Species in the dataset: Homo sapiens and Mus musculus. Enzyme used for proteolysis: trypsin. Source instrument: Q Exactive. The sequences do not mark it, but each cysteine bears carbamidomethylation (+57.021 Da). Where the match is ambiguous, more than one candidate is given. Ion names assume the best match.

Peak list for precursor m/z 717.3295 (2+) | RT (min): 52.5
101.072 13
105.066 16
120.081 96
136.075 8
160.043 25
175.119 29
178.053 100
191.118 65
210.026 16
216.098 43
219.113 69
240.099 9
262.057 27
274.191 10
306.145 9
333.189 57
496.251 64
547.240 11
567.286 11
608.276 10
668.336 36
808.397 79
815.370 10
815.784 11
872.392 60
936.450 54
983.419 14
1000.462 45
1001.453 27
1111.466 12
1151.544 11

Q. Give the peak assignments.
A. 175.119 y1 +R, 333.189 y3 +GT, 496.251 y4 +Y, 567.286 y5 +A, 668.336 y6 +T, 815.370 y7 +M(+15.99), 872.392 y8 +G, 1000.462 y9 +Q, 608.276 y11++ +SQ, 219.113 b2 +FA, 306.145 b3 +S, 808.397 y8-CH4SO, 936.450 y9-CH4SO, 983.419 y9-NH3, 1151.544 y11-CH4SO, 191.118 a2, 216.098 int SQ, 101.072 imm. Q, 120.081 imm. F, 136.075 imm. Y

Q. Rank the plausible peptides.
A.
#1 FASQQGM(+15.99)TAYGTR, probability 0.99

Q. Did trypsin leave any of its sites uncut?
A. No, none.

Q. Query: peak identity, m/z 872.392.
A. m/z 872.392, ion y8, the last 8 residues (GMTAYGTR), charge 1+.

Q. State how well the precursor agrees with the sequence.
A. The calculated m/z equals 717.3275; accordingly, the error equals +2.7 ppm.

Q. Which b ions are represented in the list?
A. b2 and b3.